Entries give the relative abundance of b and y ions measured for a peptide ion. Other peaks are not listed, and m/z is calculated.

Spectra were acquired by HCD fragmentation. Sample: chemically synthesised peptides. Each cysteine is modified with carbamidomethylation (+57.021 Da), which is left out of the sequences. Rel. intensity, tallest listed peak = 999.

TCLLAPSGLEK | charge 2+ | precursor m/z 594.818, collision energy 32
147.113	30	y1
262.086	779	b2
276.155	50	y2
375.170	410	b3
389.239	30	y3
446.261	60	y4
488.254	60	b4
533.293	40	y5
559.291	10	b5
630.346	999	y6
701.383	739	y7
814.467	639	y8
927.551	609	y9

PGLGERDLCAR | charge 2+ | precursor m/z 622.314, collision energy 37
155.081	999	b2
175.119	869	y1
246.156	160	y2
268.166	210	b3
325.187	80	b4
363.182	80	b7 2+
395.703	280	y6 2+
406.187	170	y3
454.230	100	b5
488.735	110	y8 2+
499.740	30	b9 2+
519.271	909	y4
545.277	40	y9 2+
573.788	150	y10 2+
610.331	120	b6
634.298	360	y5
725.358	539	b7
838.442	100	b8
998.472	90	b9
1069.510	130	b10

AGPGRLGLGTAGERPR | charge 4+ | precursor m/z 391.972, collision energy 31
129.066	120	b2
175.119	80	y1
214.640	70	y3 2+
226.119	20	b3
272.172	70	y2
307.672	30	y5 2+
343.191	100	y6 2+
393.714	60	y7 2+
422.225	350	y8 2+
428.249	30	y12 3+
447.257	859	y13 3+
464.257	20	b15 3+
478.767	50	y9 2+
479.608	999	y14 3+
498.615	749	y15 3+
507.278	110	y10 2+
563.820	110	y11 2+
609.347	20	b7
614.337	30	y5
670.381	20	y13 2+
685.374	30	y6

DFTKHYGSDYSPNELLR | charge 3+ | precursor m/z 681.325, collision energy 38
175.119	330	y1
263.103	100	b2
288.203	100	y2
364.150	40	b3
371.216	130	y6 2+
401.287	190	y3
468.714	30	b8 2+
496.264	20	y8 2+
526.228	100	b9 2+
530.330	170	y4
629.304	20	b5
644.373	410	y5
741.425	999	y6
792.367	40	b6
828.457	270	y7
849.389	20	b7
936.421	30	b8
991.521	120	y8
1051.448	50	b9
1106.548	20	y9
1193.580	20	y10
1250.601	60	y11
1413.664	30	y12

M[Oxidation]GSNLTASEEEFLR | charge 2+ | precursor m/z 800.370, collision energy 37
175.119	360	y1
205.064	719	b2
288.203	90	y2
292.096	150	b3
406.139	170	b4
435.271	250	y3
455.219	140	y7 2+
519.223	130	b5
564.314	230	y4
620.271	20	b6
693.357	250	y5
822.399	170	y6
909.431	599	y7
980.468	719	y8
1081.516	999	y9
1194.600	240	y10
1308.643	170	y11
1395.675	50	y12
1452.697	50	y13